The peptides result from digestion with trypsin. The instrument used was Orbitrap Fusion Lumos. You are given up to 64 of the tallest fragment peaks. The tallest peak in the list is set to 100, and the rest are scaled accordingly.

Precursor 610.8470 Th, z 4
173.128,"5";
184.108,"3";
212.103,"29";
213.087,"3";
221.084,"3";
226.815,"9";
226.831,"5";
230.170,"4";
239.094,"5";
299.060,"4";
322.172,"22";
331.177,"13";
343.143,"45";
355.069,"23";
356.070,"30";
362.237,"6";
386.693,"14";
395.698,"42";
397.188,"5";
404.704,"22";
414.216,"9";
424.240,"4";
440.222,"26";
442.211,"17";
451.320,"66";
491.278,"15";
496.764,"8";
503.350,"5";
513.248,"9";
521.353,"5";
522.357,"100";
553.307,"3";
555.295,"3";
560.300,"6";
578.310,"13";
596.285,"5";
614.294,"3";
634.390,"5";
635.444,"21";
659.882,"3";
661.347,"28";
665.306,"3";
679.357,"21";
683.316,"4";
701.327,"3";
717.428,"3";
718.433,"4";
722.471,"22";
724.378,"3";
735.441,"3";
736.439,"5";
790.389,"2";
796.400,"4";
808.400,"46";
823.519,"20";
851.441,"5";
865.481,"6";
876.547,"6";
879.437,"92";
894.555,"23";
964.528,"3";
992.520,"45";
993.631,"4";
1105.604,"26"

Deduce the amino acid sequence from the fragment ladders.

The precursor is at m/z 610.8470, its charge is 4+, and its neutral mass is 2439.359 Da.

We read the y series from the C-terminus, starting from water plus a proton (19.018):
y1 451.320: +432.302 = K(+304.21)
y2 522.357: +71.037 = A
y3 635.444: +113.087 = L/I
y4 722.471: +87.027 = S
y5 823.519: +101.048 = T
y6 894.555: +71.036 = A
y7 993.631: +99.076 = V
What remains between the final y ion and the whole peptide (MH+)? 1446.74 = residues not identified by this step

With a proton (1.007) as the starting point, the b ladder from the N-terminus reads:
b1 362.237: +361.230 = G with the terminal +304.21
b2 491.278: +129.041 = E
b3 578.310: +87.032 = S
b4 679.357: +101.047 = T
b5 808.400: +129.043 = E
b6 879.437: +71.037 = A
b7 992.520: +113.083 = L/I
b8 1105.604: +113.084 = L/I

Across the two ladders, b 1105.604 to the complement of y 993.631: 342.14 = residues not identified by this step

Together the steps give (+304.21)-GESTEALL<342.14>VATSLAK(+304.21), with each open stretch written as its mass. Leu and Ile weigh the same, so both are written L.

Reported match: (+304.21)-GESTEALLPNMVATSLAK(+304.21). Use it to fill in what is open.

Gap 342.14 -> PNM (342.136)
Total: 2439.354 Da calculated, 2439.359 Da from the precursor.

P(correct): 0.99
Matched peaks: y1 (451.320); y2 (522.357); y3 (635.444); y4 (722.471); y5 (823.519); y6 (894.555); y7 (993.631); b1 (362.237); b2 (491.278); b3 (578.310); b4 (679.357); b5 (808.400); b6 (879.437); b7 (992.520); b8 (1105.604); y6-H2O (876.547); b3-H2O (560.300); b4-H2O (661.347); b5-H2O (790.389); a6 (851.441); a7 (964.528); int. PN-CO (184.108); int. PN (212.103); int. PNM (343.143); int. PNMV (442.211); int. PNMVA (513.248); int. PNMVAT (614.294)